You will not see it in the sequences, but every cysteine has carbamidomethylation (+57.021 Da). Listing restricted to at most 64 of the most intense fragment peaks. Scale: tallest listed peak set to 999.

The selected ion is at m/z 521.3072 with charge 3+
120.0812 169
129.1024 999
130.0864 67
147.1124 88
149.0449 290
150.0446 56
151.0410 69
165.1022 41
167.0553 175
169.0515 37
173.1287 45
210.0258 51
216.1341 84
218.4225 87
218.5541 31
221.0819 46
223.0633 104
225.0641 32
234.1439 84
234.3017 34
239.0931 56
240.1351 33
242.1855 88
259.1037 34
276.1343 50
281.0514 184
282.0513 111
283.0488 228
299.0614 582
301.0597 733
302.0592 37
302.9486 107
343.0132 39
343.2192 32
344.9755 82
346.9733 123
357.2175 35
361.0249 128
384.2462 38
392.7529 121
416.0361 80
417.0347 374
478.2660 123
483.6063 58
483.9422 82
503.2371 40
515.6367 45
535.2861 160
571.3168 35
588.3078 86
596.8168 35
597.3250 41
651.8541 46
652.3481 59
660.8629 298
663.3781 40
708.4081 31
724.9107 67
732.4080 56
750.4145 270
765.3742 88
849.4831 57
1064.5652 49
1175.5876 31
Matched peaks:
120.08 F immonium
129.10 y1-H2O
130.09 y1-NH3
147.11 y1
216.13 y2-H2O
234.14 y2
242.19 b2
357.22 b6^2
478.27 y4
515.64 precursor-NH3^3
535.29 y5
588.31 y11-NH3^2
596.82 y11^2
651.85 y12-H2O^2
652.35 y12-NH3^2
660.86 y12^2
663.38 y6
708.41 b13^2
724.91 y13^2
732.41 y7-H2O
750.41 y7
849.48 y8
1064.57 y10
1175.59 y11-NH3
Sequence: LKKQNTVSKGPFSK - 0.99
Chemical formula: C70H120N20O20
Monoisotopic mass: 1560.8988 Da
Mass error: +0.6 ppm
Intensity explained: 40%
Bond coverage: 11 of 13
Taxon: Homo sapiens
Precursor neutral mass: 1560.900 Da
Order taken from the database: N5-T6, P11-F12

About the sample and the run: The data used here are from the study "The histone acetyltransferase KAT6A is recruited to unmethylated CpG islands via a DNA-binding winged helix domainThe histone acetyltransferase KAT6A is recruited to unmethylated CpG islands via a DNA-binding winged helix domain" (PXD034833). Sample origin: Homo sapiens. Sample conditions: strain: HEK293; material: cells; extract: FLAG immunoprecipitation. Cleavage enzyme: trypsin. The peptide ions were fragmented by HCD; the mass spectrometer was Q Exactive HF.